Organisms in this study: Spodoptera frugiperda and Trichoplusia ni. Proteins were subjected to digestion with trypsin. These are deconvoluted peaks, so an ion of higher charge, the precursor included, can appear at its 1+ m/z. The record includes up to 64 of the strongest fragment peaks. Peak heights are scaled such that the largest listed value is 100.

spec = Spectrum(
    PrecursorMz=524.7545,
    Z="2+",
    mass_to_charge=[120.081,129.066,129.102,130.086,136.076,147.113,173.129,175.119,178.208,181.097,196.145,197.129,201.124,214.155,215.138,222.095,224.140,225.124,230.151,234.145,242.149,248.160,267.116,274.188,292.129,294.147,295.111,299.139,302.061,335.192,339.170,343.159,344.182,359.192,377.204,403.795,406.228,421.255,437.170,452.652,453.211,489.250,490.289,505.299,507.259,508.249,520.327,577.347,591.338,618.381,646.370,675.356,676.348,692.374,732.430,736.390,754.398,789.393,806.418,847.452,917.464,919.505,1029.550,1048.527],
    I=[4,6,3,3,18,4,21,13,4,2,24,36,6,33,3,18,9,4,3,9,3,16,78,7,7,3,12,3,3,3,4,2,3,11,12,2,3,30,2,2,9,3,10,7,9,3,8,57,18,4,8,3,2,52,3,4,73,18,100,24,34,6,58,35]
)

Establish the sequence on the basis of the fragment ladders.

The neutral mass calculated from the precursor m/z 524.7545 and charge 2+ is 1047.494 Da.

We read the y series from the C-terminus, starting from water plus a proton (19.018):
y1 147.113: +128.095 = K
y2 248.160: +101.047 = T
y3 377.204: +129.044 = E
y4 490.289: +113.085 = L/I
y5 591.338: +101.049 = T
y6 754.398: +163.060 = Y
y7 917.464: +163.066 = Y
Between the last y ion and the whole peptide (MH+): 131.04 = M

Peptide match MYYTIETK; calc. mass 1047.495 Da. Telling L from I takes more than these masses.

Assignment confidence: confident
Matched peaks:
129.102	y1-H2O
130.086	y1-NH3
136.076	imm Y
147.113	y1
230.151	y2-H2O
248.160	y2
267.116	a2
295.111	b2
344.182	int TIE
359.192	y3-H2O
377.204	y3
490.289	y4
591.338	y5
736.390	y6-H2O
754.398	y6
917.464	y7